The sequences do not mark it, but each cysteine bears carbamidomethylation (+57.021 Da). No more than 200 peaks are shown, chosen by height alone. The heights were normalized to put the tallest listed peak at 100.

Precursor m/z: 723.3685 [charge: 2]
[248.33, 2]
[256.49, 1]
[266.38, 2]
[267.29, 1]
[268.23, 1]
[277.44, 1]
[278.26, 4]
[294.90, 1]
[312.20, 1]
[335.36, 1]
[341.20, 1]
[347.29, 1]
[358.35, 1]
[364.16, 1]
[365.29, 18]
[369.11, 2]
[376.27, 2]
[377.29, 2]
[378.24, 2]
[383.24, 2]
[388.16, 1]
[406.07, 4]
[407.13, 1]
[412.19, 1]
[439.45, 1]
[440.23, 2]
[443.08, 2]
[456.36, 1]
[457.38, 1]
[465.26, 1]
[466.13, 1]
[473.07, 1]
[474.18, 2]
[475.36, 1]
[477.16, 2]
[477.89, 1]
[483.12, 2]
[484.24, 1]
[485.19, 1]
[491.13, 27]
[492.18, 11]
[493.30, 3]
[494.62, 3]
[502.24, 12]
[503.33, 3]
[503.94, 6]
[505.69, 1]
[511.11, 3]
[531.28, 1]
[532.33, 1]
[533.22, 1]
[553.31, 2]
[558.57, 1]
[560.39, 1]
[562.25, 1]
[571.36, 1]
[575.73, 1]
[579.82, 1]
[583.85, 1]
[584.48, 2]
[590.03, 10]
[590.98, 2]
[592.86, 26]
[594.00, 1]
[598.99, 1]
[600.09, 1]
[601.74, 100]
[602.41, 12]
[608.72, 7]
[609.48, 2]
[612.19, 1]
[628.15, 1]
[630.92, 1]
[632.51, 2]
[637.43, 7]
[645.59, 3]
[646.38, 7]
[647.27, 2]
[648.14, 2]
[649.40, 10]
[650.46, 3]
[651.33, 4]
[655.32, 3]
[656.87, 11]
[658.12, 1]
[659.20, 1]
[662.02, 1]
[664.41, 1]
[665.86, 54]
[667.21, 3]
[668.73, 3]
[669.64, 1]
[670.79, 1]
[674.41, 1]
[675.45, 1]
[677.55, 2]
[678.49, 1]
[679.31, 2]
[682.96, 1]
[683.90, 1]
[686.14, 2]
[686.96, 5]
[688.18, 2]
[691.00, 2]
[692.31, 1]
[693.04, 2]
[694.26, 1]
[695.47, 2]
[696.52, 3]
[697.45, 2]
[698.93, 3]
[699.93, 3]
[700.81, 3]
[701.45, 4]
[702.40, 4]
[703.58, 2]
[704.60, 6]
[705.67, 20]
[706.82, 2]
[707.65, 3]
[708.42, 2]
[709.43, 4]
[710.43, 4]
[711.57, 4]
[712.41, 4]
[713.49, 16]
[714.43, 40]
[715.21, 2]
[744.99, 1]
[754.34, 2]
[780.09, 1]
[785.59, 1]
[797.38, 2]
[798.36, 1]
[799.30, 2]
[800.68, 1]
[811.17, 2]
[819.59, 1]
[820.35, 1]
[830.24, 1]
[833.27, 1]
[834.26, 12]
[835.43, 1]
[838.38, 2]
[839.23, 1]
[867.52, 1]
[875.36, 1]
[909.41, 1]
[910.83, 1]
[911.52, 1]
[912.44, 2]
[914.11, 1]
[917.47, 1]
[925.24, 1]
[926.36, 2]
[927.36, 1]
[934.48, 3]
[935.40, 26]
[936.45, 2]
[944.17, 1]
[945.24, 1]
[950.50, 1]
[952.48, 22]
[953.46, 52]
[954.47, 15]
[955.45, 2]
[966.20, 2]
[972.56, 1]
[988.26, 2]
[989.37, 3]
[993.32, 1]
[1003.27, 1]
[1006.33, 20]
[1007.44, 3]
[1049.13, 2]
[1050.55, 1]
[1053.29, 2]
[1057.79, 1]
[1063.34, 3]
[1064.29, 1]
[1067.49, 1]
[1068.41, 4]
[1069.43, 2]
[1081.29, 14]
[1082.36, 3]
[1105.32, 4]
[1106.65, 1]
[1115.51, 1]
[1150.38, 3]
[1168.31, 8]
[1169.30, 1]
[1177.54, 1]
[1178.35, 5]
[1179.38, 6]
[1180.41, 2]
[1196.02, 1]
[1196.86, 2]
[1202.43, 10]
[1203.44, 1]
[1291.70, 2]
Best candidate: DGAPVATNAFHSPR(+6)
Estimated confidence: firm, 99%
Other contenders: none close
Modified residues: a heavy SILAC label on R14 | Chemical formula: C56[13C]6H94N20O20 | Theoretical neutral mass: 1444.7155 Da | Mass error: +4.8 ppm | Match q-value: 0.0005 | Observed mass: 1444.722 Da
Peak annotations:
- y3, 365.29
- b5, 440.23
- y4, 502.24
- y4 isotope, 503.33
- b6, 511.11
- y11-H2O 2+, 592.86
- y11 2+, 601.74
- y5, 649.40
- y5 isotope, 650.46
- y13-H2O 2+, 656.87
- y13 2+, 665.86
- precursor-H2O 2+, 714.43
- y7, 834.26
- y7 isotope, 835.43
- b10-H2O, 926.36
- b10-H2O isotope, 927.36
- y8, 935.40
- y8 isotope, 936.45
- y9-H2O, 988.26
- y9-NH3, 989.37
- y9, 1006.33
- y9 isotope, 1007.44
- b11-H2O, 1063.34
- b11-H2O isotope, 1064.29
- b11, 1081.29
- b11 isotope, 1082.36
- y10, 1105.32
- b12-H2O, 1150.38
- b12, 1168.31
- b12 isotope, 1169.30
- y11, 1202.43
- y11 isotope, 1203.44

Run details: Sample source (organism): Mus musculus. Protease for the digest: trypsin. Acquired on LTQ Orbitrap. Fragment tolerance: 0.5 m/z.